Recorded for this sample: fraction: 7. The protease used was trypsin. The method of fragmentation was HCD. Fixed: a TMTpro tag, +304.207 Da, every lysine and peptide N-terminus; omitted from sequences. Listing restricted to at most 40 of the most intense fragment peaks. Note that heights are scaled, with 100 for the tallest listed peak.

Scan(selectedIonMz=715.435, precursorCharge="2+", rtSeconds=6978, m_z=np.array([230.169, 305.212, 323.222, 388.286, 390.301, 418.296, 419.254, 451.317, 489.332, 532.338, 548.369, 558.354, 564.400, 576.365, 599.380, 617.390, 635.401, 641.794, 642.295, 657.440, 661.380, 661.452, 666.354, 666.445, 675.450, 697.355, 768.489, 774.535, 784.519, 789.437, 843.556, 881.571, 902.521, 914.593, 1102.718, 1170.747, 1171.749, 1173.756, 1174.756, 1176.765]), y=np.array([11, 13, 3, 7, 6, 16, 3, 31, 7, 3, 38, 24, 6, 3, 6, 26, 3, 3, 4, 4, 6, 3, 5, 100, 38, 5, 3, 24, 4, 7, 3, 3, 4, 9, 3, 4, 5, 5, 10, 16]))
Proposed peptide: IAS[Phospho]LIPK - 0.90
Monoisotopic mass: 1428.8602 Da
Peaks accounted for: 451.317: y1+, 548.369: y2+, 661.452: y3+, 774.535: y4+, 418.296: b1+, 489.332: b2+, 843.556: y5-H3PO4+, 914.593: y6-H3PO4+, 558.354: b3-H3PO4+, 784.519: b5-H3PO4+, 881.571: b6-H3PO4+, 390.301: a1+, 666.445: precursor-H3PO4++, 305.212: intact tag